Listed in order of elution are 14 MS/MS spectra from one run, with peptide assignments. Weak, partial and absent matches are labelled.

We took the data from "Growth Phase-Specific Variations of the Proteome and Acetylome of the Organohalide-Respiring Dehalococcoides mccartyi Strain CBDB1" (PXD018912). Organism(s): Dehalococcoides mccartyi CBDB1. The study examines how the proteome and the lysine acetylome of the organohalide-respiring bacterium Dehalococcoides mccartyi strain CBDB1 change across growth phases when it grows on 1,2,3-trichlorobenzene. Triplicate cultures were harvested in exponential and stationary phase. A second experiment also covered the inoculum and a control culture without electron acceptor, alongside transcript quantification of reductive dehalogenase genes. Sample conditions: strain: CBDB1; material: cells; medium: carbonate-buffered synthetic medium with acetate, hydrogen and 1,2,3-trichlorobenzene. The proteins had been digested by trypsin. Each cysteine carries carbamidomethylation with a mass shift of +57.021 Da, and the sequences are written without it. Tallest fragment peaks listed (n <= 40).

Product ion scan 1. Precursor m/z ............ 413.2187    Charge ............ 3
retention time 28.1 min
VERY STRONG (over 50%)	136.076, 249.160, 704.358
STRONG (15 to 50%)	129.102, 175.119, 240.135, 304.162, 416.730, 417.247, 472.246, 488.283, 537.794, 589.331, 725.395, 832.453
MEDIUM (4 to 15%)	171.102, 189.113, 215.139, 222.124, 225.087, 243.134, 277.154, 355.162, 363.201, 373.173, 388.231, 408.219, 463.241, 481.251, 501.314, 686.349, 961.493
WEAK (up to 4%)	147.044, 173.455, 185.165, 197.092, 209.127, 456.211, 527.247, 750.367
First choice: YIEKDTALER
P(correct): 99%
Other possibilities: -
Intensity explained: 79%
Fragment ions: imm Y (136.076) | y1 (175.119) | y3++ (209.127) | int(IE-CO) (215.139) | int(IE) (243.134) | a2 (249.160) | b2 (277.154) | y2 (304.162) | int(EKD-H2O) (355.162) | int(EKD) (373.173) | y7-NH3++ (408.219) | y7++ (416.730) | y3 (417.247) | y8-H2O++ (472.246) | y8++ (481.251) | y4 (488.283) | y9++ (537.794) | y5 (589.331) | y6-H2O (686.349) | y6 (704.358) | b6 (750.367) | y7 (832.453) | y8 (961.493)

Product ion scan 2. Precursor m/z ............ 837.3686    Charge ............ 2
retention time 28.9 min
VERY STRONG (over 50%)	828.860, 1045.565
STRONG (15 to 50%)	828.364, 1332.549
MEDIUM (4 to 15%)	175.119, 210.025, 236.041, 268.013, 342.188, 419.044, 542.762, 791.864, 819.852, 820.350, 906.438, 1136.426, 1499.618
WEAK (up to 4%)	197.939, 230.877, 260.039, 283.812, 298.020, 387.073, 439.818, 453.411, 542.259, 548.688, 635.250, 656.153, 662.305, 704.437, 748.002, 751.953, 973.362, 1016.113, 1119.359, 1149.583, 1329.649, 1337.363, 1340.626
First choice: QGRPVYCSNCYNR
P(correct): 90%
Other possibilities: -
Intensity explained: 40%
Fragment ions: y1 (175.119) | b3 (342.188) | p-H2O++ (828.364) | p-NH3++ (828.860) | y7 (973.362) | y8 (1136.426) | y10 (1332.549) | b12 (1499.618)

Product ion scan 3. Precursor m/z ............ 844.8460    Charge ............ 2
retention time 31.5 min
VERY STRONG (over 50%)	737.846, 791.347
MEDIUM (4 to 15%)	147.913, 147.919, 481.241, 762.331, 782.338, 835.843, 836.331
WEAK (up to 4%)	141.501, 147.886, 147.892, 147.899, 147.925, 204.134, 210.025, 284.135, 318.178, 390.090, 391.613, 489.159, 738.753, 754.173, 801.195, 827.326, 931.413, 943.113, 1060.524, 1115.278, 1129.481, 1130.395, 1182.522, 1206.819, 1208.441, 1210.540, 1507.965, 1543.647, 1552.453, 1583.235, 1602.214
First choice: CCSVNHSTFDYNGK
P(correct): 90%
Other possibilities: -
Intensity explained: 16%
Fragment ions: y2 (204.134) | y3 (318.178) | b3-H2O (390.090) | y4 (481.241) | b4-H2O (489.159) | p-H2O++ (835.843) | p-NH3++ (836.331) | y8 (931.413) | y10 (1182.522) | b10 (1208.441)

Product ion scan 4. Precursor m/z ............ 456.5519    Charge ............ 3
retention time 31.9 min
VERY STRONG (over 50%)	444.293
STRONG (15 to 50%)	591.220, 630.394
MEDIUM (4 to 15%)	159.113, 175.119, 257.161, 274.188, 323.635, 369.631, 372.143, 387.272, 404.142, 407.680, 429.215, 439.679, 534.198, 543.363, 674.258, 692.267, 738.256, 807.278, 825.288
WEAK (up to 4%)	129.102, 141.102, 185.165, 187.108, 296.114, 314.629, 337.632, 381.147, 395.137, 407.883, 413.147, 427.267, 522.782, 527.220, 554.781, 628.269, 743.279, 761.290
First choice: M[Oxidation]RDDGM[Oxidation]SVGLVR
P(correct): 99%
Other possibilities: -
Intensity explained: 81%
Fragment ions: int(SV-CO) (159.113) | y1 (175.119) | int(SV) (187.108) | y2-NH3 (257.161) | y2 (274.188) | b5++ (296.114) | b6++ (369.631) | y3 (387.272) | b7-H2O++ (404.142) | b7++ (413.147) | y4-NH3 (427.267) | y4 (444.293) | b5-CH4SO (527.220) | b4 (534.198) | y5 (543.363) | b5 (591.220) | y6 (630.394) | b6-CH4SO (674.258) | b6 (738.256) | b7-CH4SO (761.290) | b7-H2O (807.278) | b7 (825.288)

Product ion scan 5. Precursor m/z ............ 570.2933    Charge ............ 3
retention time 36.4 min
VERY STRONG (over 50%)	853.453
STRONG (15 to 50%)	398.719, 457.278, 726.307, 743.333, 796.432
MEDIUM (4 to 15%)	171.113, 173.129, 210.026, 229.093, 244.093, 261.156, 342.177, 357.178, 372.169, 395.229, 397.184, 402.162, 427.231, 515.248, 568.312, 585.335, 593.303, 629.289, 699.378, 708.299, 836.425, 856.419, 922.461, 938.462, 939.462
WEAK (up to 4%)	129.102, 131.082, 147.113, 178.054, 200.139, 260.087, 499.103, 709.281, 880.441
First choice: ASNEINNIGPNQPVNK
P(correct): 50%
Other possibilities: ASNEINNLGPNQPVNK (50%)
Fragment ions (first sequence): y1-H2O (129.102) | y2++ (131.082) | y1 (147.113) | int(IG) (171.113) | int(NN) (229.093) | int(NE) (244.093) | y2 (261.156) | int(INN) (342.177) | int(NEI) (357.178) | int(GPNQ) (397.184) | y7++ (398.719) | b4 (402.162) | y8++ (427.231) | y4 (457.278) | b5 (515.248) | y5-NH3 (568.312) | y5 (585.335) | b6 (629.289) | y6 (699.378) | b7-NH3 (726.307) | b7 (743.333) | y7 (796.432) | y8-NH3 (836.425) | y8 (853.453) | b8 (856.419)

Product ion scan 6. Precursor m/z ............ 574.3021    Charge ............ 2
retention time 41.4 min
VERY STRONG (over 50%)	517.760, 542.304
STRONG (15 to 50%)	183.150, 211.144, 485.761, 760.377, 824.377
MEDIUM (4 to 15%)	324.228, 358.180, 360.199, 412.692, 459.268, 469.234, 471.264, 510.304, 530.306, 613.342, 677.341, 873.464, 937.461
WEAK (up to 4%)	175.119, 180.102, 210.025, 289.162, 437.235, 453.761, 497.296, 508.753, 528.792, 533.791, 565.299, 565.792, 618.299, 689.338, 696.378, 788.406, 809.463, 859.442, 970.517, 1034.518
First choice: LPIM[Oxidation]M[Oxidation]AVANR
P(correct): 99%
Other possibilities: -
Intensity explained: 93%
Fragment ions: y1 (175.119) | a2 (183.150) | b2 (211.144) | y2 (289.162) | b3 (324.228) | int(PIM[Oxidation]) (358.180) | y3 (360.199) | y7++ (412.692) | y8-CH4SO++ (437.235) | y4 (459.268) | y8++ (469.234) | b4 (471.264) | y9-CH4SO++ (485.761) | y9++ (517.760) | y5 (530.306) | p-CH4SO++ (542.304) | p-H2O++ (565.299) | p-NH3++ (565.792) | y6-CH4SO (613.342) | b5 (618.299) | y6 (677.341) | b6 (689.338) | y7-CH4SO (760.377) | b7 (788.406) | y7 (824.377) | b8 (859.442) | y8-CH4SO (873.464) | y8 (937.461) | y9-CH4SO (970.517) | y9 (1034.518)

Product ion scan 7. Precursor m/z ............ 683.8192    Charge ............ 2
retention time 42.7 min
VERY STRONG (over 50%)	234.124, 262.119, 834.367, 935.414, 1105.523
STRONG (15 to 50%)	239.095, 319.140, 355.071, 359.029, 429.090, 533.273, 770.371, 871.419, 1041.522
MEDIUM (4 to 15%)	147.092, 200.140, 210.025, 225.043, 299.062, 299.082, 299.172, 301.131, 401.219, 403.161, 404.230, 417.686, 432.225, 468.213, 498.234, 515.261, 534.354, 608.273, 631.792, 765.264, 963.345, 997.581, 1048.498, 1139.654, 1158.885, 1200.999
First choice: NFGLTPENM[Oxidation]AEK
P(correct): 90%
Other possibilities: -
Intensity explained: 71%
Fragment ions: a2 (234.124) | b2 (262.119) | b3-H2O (301.131) | b3 (319.140) | a4 (404.230) | y7++ (417.686) | b4 (432.225) | y8++ (468.213) | b5-H2O (515.261) | b5 (533.273) | y5 (608.273) | y7-CH4SO (770.371) | y7 (834.367) | y8-CH4SO (871.419) | y8 (935.414) | y10-CH4SO (1041.522) | y9 (1048.498) | y10 (1105.523)

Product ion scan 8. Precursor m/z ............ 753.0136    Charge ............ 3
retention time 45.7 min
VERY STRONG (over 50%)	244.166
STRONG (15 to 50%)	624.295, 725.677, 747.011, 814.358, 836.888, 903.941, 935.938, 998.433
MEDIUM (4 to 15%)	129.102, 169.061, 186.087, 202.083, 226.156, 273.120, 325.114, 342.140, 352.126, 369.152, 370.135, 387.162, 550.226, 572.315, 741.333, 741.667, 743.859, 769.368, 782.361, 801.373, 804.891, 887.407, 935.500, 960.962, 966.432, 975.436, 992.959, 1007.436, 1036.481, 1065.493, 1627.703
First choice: QGSNPTADM[Oxidation]M[Oxidation]GSLSYIGRDPK
P(correct): 99%
Other possibilities: -
Intensity explained: 74%
Fragment ions: y1-H2O (129.102) | b2-NH3 (169.061) | b2 (186.087) | int(SN) (202.083) | y2-H2O (226.156) | y2 (244.166) | b3 (273.120) | b4-H2O (369.152) | b4-NH3 (370.135) | b4 (387.162) | y5 (572.315) | y13++ (743.859) | p-H2O+++ (747.011) | y14-CH4SO++ (769.368) | y14++ (801.373) | y15-CH4SO++ (804.891) | y15++ (836.888) | y16++ (887.407) | y17-CH4SO++ (903.941) | y8 (935.500) | y17++ (935.938) | y18-CH4SO++ (960.962) | y18++ (992.959) | b19-H2O++ (998.433) | b19++ (1007.436) | y19++ (1036.481)

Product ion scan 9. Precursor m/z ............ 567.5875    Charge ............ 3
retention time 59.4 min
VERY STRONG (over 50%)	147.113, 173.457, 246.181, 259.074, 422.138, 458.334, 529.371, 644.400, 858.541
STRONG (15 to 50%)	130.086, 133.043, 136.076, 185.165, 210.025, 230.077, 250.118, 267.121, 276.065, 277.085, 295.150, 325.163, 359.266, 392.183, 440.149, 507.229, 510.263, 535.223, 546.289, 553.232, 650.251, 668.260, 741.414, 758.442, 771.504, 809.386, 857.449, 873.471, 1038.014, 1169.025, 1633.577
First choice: EM[Oxidation]YLDCDNDAVLVK
P(correct): 99%
Other possibilities: -
Intensity explained: 66%
Fragment ions: y1-NH3 (130.086) | imm C(cam) (133.043) | imm Y (136.076) | y1 (147.113) | int(DN) (230.077) | y2 (246.181) | b2-H2O (259.074) | int(DC) (276.065) | b2 (277.085) | y3 (359.266) | int(YLD) (392.183) | b3-H2O (422.138) | b3 (440.149) | y4 (458.334) | y5 (529.371) | b4-H2O (535.223) | b4 (553.232) | y6 (644.400) | b5-H2O (650.251) | b5 (668.260) | y7-NH3 (741.414) | y7 (758.442) | y8 (873.471)

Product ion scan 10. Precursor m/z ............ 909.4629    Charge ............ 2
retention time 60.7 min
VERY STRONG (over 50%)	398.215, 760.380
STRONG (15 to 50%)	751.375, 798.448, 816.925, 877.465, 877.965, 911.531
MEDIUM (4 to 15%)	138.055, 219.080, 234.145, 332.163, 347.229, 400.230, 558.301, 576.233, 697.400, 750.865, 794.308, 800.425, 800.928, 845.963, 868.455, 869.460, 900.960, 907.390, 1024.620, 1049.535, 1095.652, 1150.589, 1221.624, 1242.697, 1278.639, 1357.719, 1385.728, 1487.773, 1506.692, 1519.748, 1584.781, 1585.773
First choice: AM[Oxidation]LEDM[Oxidation]AILTGGHVISK
P(correct): 99%
Other possibilities: -
Intensity explained: 44%
Fragment ions: b2 (219.080) | y2 (234.145) | b3 (332.163) | y3 (347.229) | b5 (576.233) | y7 (697.400) | b7 (794.308) | y8 (798.448) | y15++ (800.425) | y15++ isotope (800.928) | p-CH4SO++ (877.465) | p-CH4SO++ isotope (877.965) | b8 (907.390) | y9 (911.531) | y10 (1024.620) | y11 (1095.652) | y12 (1242.697) | y13 (1357.719) | b15 (1584.781) | b15 isotope (1585.773)

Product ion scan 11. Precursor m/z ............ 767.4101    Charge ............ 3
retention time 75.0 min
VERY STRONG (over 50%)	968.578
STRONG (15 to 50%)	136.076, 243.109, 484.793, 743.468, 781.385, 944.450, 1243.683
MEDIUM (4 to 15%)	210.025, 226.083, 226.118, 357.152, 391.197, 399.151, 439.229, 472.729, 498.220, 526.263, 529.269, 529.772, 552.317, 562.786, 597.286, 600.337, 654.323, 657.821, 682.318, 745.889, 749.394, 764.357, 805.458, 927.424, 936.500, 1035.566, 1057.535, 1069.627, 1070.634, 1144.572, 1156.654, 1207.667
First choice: NQNPDIVYISSTPQPTSVIVK
P(correct): 99%
Other possibilities: -
Intensity explained: 71%
Fragment ions: imm Y (136.076) | b2-NH3 (226.083) | int(PQ) (226.118) | b2 (243.109) | b3 (357.152) | y9++ (484.793) | a6 (654.323) | b6 (682.318) | y7 (743.468) | b7-NH3 (764.357) | b7 (781.385) | b8-NH3 (927.424) | b8 (944.450) | y9 (968.578) | b9 (1057.535) | y10 (1069.627) | y10 isotope (1070.634) | b10 (1144.572) | y11 (1156.654) | y12 (1243.683)

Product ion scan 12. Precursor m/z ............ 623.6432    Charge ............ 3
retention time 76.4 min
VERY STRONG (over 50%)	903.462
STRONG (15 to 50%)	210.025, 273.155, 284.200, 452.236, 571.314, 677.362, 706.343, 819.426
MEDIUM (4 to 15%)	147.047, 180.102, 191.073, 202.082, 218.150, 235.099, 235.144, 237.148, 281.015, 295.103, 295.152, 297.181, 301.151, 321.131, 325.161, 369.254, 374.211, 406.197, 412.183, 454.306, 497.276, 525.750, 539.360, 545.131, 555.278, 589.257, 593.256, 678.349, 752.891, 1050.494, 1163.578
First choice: SGGVEYIIM[Oxidation]PESQIMAK
P(correct): 90%
Other possibilities: SGGIDYIIM[Oxidation]PESQIMAK (5%)
Intensity explained: 57%
Fragment ions (first sequence): b3 (202.082) | y2 (218.150) | a4 (273.155) | b4 (301.151) | int(IIM[Oxidation]) (374.211) | int(EYI) (406.197) | b5-H2O (412.183) | y8++ (452.236) | y9++ (525.750) | int(PESQI) (555.278) | b6 (593.256) | y6 (677.362) | a7 (678.349) | b7 (706.343) | b8 (819.426) | y8 (903.462) | y9 (1050.494) | y10 (1163.578)

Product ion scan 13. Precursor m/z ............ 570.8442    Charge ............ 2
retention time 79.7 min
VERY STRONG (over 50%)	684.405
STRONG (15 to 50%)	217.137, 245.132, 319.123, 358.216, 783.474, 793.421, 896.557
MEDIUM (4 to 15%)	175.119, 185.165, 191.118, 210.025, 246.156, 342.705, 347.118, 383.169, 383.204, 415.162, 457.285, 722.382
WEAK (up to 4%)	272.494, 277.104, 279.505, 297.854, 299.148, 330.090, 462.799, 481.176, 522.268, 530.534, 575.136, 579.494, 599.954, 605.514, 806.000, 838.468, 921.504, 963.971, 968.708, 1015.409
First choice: MLIVPAELVR
P(correct): 90%
Other possibilities: -
Intensity explained: 64%
Fragment ions: y1 (175.119) | a2 (217.137) | b2 (245.132) | y6++ (342.705) | b3 (358.216) | b4 (457.285) | y6 (684.405) | y7 (783.474) | y8 (896.557)

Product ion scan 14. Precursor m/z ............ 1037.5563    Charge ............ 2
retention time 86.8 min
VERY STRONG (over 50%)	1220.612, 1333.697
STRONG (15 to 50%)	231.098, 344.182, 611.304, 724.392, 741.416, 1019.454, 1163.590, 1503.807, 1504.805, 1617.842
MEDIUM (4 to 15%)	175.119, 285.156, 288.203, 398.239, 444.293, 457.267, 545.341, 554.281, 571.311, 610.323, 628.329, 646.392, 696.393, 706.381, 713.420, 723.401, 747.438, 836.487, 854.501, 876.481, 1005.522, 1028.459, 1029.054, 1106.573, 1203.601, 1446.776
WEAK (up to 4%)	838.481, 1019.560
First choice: TELLNGILGGTEETTTGVIR
P(correct): 99%
Other possibilities: -
Intensity explained: 93%
Fragment ions: y1 (175.119) | b2 (231.098) | int(LNG) (285.156) | y2 (288.203) | b3 (344.182) | int(LLNG) (398.239) | y4 (444.293) | b4 (457.267) | y5 (545.341) | b5-NH3 (554.281) | b5 (571.311) | b6-H2O (610.323) | b6-NH3 (611.304) | b6 (628.329) | y6 (646.392) | a7 (713.420) | b7-H2O (723.401) | b7-NH3 (724.392) | b7 (741.416) | y7 (747.438) | b8-H2O (836.487) | b8 (854.501) | y8 (876.481) | y9 (1005.522) | p-NH3++ (1029.054) | y10 (1106.573) | y11 (1163.590) | y12-NH3 (1203.601) | y12 (1220.612) | y13 (1333.697) | y14 (1446.776) | y15 (1503.807) | y15 isotope (1504.805) | y16 (1617.842)